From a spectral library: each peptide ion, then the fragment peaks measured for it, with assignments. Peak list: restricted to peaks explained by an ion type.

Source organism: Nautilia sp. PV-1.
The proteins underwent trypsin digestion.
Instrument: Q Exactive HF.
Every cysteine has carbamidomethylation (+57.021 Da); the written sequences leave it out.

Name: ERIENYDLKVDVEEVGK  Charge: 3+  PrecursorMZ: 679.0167
[129.102,100%] <y1-H2O>, [136.076,27%] <imm. Y>, [147.113,9%] <y1>,
[186.123,10%] <y2-H2O>, [204.134,25%] <y2>, [303.202,10%] <y3>,
[501.773,13%] <y9^2>, [642.320,10%] <b5>, [688.345,9%] <b11^2>,
[775.385,27%] <y7>, [874.450,43%] <y8>, [920.407,84%] <b7>,
[1033.490,34%] <b8>
Probability: 0.99

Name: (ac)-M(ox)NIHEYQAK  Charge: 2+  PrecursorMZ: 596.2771
[101.071,23%] <imm. Q>, [110.071,36%] <imm. H>, [129.102,43%] <y1-H2O>,
[136.075,100%] <imm. Y>, [147.112,69%] <y1>, [218.149,24%] <y2>,
[564.279,31%] <prec-CH4SO^2>, [638.310,25%] <y5>, [757.373,88%] <y6-H2O>,
[775.371,73%] <y6>
Probability: 0.99

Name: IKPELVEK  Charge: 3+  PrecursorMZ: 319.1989
[102.055,7%] <imm. E>, [129.102,100%] <y1-H2O>, [130.086,38%] <y1-NH3>,
[147.113,56%] <y1>, [258.145,36%] <y2-H2O>, [276.155,19%] <y2>,
[340.186,21%] <internal PEL>, [357.704,6%] <y6^2>, [375.223,24%] <y3>,
[413.239,13%] <y7-NH3^2>, [421.752,18%] <y7^2>, [468.281,7%] <b4>,
[488.307,11%] <y4>, [599.339,8%] <y5-H2O>, [714.401,41%] <y6>
Probability: 0.99

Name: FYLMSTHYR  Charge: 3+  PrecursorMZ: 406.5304
[110.071,6%] <imm. H>, [120.081,100%] <imm. F>, [136.076,39%] <imm. Y>,
[175.119,6%] <y1>, [249.159,11%] <internal YL-CO>, [277.155,3%] <internal YL>,
[283.143,15%] <a2>, [338.181,5%] <y2>, [397.682,5%] <y6^2>,
[576.287,6%] <y4>, [663.319,29%] <y5>, [794.360,22%] <y6>
Probability: 0.99

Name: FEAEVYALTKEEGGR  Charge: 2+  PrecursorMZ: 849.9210
[120.081,12%] <imm. F>, [249.123,21%] <a2>, [277.117,16%] <b2>,
[348.155,12%] <b3>, [477.195,16%] <b4>, [562.287,13%] <y10^2>,
[711.863,20%] <y13^2>, [776.386,48%] <y7>, [889.466,21%] <y8>,
[960.506,63%] <y9>, [1123.571,100%] <y10>, [1222.641,22%] <y11>
Probability: 0.99

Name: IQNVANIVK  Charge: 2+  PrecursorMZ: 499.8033
[129.102,18%] <y1-H2O>, [130.086,14%] <y1-NH3>, [147.112,19%] <y1>,
[186.123,9%] <internal NV-CO>, [214.118,16%] <internal NV>, [214.155,7%] <a2>,
[225.123,27%] <b2-NH3>, [242.149,43%] <b2>, [243.109,7%] <internal QN>,
[246.181,21%] <y2>, [285.155,13%] <internal NVA>, [299.171,16%] <internal ANI>,
[342.176,6%] <internal QNV>, [356.192,12%] <b3>, [359.264,11%] <y3>,
[398.239,9%] <internal VANI>, [399.198,30%] <internal NVAN>, [473.308,20%] <y4>,
[544.345,51%] <y5>, [622.327,7%] <b6-H2O>, [623.310,16%] <b6-NH3>,
[643.413,16%] <y6>, [740.429,10%] <y7-NH3>, [757.455,100%] <y7>,
[868.486,30%] <y8-NH3>, [885.512,15%] <y8>
Probability: 0.99